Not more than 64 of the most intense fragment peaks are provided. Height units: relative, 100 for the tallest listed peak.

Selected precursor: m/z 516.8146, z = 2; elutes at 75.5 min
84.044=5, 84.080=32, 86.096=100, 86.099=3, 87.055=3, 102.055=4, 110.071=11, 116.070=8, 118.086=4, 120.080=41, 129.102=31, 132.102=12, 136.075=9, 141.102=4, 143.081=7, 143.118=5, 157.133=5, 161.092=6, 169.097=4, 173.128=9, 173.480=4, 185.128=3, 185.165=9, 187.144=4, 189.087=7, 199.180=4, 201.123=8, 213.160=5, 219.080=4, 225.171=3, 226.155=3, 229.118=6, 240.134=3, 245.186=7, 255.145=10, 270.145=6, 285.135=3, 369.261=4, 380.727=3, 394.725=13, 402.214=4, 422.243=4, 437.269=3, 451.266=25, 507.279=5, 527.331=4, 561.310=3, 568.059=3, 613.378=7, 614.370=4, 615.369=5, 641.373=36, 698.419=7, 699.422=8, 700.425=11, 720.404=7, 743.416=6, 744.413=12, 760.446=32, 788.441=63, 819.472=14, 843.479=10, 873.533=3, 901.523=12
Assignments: 132.102 is y1 | 245.186 is y2 | 369.261 is b3 | 527.331 is b5 | 641.373 is b6 | 788.441 is b7 | 394.725 is b7++ | 901.523 is b8 | 451.266 is b8++ | 613.378 is a6 | 760.446 is a7 | 873.533 is a8 | 173.128 is int VT-CO | 185.165 is int IV-CO | 201.123 is int VT | 213.160 is int IV | 86.096 is imm(L/I) | 87.055 is imm(N) | 120.080 is imm(F)
Candidates:
- RIVTGNFIL [highly likely, 95%]
Mods: none
Theoretical neutral mass: 1031.6128 Da
Intensity explained: 56%
Bonds covered: 5 of 8
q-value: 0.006
Order taken from the database: R1-V3, T4-G5

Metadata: Origin (species): Homo sapiens. Sample details: run type: fraction series; strain: SK-N-MC expressing HLA-A*02:01; material: cells; health: Ewing sarcoma; treatment: interferon gamma; dose: 100 IU/mL; time: 24 h; extract: HLA class I peptides (bb7.2 immunoprecipitation); fraction: 8. The analysis was done without digesting the sample with a protease. Mass spectrometer: Orbitrap Fusion. Fragmentation method: HCD.